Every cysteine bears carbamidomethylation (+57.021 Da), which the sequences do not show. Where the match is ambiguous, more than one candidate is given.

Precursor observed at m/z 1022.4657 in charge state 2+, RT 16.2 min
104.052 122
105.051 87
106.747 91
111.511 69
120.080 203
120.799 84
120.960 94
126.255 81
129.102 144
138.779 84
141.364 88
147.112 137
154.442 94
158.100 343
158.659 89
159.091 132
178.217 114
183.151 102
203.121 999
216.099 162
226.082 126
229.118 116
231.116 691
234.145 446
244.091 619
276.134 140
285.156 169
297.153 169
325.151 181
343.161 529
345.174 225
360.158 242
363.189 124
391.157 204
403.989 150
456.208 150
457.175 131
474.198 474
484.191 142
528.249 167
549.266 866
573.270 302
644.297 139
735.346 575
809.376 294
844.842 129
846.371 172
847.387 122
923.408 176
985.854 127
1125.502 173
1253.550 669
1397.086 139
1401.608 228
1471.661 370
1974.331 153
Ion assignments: [(147.11, "y_1"), (234.15, "y_2"), (363.19, "y_3"), (549.27, "y_4"), (735.35, "y_5"), (1125.50, "y_8"), (1253.55, "y_10"), (1471.66, "y_12"), (231.12, "b_2"), (360.16, "b_3"), (474.20, "b_4"), (573.27, "b_5"), (644.30, "b_6"), (129.10, "y_1-H2O"), (345.17, "y_3-H2O"), (846.37, "y_6-NH3"), (457.18, "b_4-NH3"), (203.12, "a_2"), (216.10, "EN-CO internal"), (226.08, "EN-H2O internal"), (229.12, "VE internal"), (244.09, "EN internal"), (276.13, "AFG internal"), (285.16, "NVA internal"), (325.15, "VEN-H2O internal"), (343.16, "VEN internal"), (104.05, "imm. M"), (120.08, "imm. F"), (159.09, "imm. W")]
Proposed sequence: MVENVAFGAFDQWWESK
Reliability: 99%
Molecular formula: C95H130N22O27S
Theoretical neutral mass: 2042.9196 Da
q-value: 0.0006
Measured neutral mass: 2042.917 Da
Stretches of unproven order: M1-V2, G8-A9, F10-Q12

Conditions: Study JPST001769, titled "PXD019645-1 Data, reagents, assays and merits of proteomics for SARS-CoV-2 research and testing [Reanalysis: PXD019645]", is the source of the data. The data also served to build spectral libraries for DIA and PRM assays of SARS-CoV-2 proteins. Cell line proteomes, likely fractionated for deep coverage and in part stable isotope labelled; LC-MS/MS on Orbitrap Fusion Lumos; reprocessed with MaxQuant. The digest was prepared with trypsin. Mass spectrometer used: Orbitrap Fusion Lumos.